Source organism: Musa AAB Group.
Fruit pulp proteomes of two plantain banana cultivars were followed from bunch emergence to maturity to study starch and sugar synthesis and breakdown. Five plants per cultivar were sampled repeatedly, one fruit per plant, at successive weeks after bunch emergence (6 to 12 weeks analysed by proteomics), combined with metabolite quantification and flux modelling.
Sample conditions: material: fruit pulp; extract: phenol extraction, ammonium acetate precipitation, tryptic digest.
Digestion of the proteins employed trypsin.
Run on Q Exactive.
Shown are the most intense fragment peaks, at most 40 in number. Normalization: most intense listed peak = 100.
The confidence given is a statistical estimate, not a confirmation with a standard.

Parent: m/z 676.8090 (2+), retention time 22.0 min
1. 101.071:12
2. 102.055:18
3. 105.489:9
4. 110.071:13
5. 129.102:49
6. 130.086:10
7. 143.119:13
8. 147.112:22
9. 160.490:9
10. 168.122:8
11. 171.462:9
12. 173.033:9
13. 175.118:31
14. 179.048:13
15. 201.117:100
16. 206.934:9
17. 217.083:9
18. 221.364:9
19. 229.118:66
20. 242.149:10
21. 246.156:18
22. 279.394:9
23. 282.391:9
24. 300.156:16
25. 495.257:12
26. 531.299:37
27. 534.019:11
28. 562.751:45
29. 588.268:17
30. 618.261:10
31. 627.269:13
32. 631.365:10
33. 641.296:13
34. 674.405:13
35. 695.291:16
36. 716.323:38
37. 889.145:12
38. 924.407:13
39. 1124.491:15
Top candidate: VEAEEHYYNAK (almost certain)
Molecular formula: C60H85N15O21; Calculated monoisotopic mass: 1351.6044 Da; Cleavages seen: 7 of 10; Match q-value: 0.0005; Neutral mass: 1351.603 Da
What each peak is:
1. 101.071:12 <?>
2. 102.055:18 <Imm-E>
3. 105.489:9 <?>
4. 110.071:13 <Imm-H>
5. 129.102:49 <y1-H2O>
6. 130.086:10 <y1-NH3>
7. 143.119:13 <?>
8. 147.112:22 <y1>
9. 160.490:9 <?>
10. 168.122:8 <?>
11. 171.462:9 <?>
12. 173.033:9 <?>
13. 175.118:31 <?>
14. 179.048:13 <?>
15. 201.117:100 <?>
16. 206.934:9 <?>
17. 217.083:9 <?>
18. 221.364:9 <?>
19. 229.118:66 <b2>
20. 242.149:10 <?>
21. 246.156:18 <?>
22. 279.394:9 <?>
23. 282.391:9 <?>
24. 300.156:16 <b3>
25. 495.257:12 <y4>
26. 531.299:37 <?>
27. 534.019:11 <?>
28. 562.751:45 <y9²⁺>
29. 588.268:17 <?>
30. 618.261:10 <y10-H2O²⁺>
31. 627.269:13 <y10²⁺>
32. 631.365:10 <?>
33. 641.296:13 <y5-NH3>
34. 674.405:13 <?>
35. 695.291:16 <b6>
36. 716.323:38 <?>
37. 889.145:12 <?>
38. 924.407:13 <y7>
39. 1124.491:15 <y9>